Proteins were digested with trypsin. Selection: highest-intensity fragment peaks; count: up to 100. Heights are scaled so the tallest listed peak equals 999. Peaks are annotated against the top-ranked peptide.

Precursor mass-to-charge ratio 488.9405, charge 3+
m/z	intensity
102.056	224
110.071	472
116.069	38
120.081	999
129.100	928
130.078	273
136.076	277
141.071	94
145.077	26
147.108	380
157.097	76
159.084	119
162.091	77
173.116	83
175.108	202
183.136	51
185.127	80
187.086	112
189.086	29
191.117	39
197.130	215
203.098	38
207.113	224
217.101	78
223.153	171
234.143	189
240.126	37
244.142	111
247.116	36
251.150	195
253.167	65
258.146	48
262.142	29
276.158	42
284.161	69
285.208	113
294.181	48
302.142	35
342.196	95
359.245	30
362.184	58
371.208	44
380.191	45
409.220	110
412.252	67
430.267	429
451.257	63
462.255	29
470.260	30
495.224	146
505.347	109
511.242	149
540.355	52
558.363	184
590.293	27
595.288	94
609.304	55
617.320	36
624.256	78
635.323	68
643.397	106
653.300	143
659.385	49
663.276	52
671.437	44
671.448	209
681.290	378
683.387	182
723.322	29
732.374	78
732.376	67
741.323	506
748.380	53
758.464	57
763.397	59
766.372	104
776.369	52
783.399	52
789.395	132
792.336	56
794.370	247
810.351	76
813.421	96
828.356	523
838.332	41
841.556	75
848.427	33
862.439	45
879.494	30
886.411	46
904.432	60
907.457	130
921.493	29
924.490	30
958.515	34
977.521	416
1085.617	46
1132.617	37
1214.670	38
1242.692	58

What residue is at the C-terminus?
It is lysine (K).

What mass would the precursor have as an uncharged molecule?
1463.800 Da, obtained as 3 × (m/z − 1.00728).

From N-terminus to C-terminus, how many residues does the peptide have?
A total of 13 residues.

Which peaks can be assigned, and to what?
[(102.06, "E immonium"), (110.07, "H immonium"), (223.15, "a2"), (234.14, "y2"), (251.15, "b2"), (284.16, "internal PVS"), (362.18, "b3-H2O"), (380.19, "b3"), (412.25, "y4-H2O"), (430.27, "y4"), (495.22, "b4"), (540.36, "y5-H2O"), (558.36, "y5"), (624.26, "b5"), (663.28, "b6-H2O"), (671.45, "y6"), (681.29, "b6"), (766.37, "a7"), (776.37, "b7-H2O"), (794.37, "b7"), (841.56, "y8"), (907.46, "b8"), (1085.62, "y10"), (1132.62, "b10"), (1214.67, "y11")]

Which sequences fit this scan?
HLEN(+0.98)EGIIKPVSK
Certainty: confident, 99%
Alternatives: none close

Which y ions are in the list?
y2, y4, y5, y6, y8, y10 and y11.

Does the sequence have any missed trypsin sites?
There are none.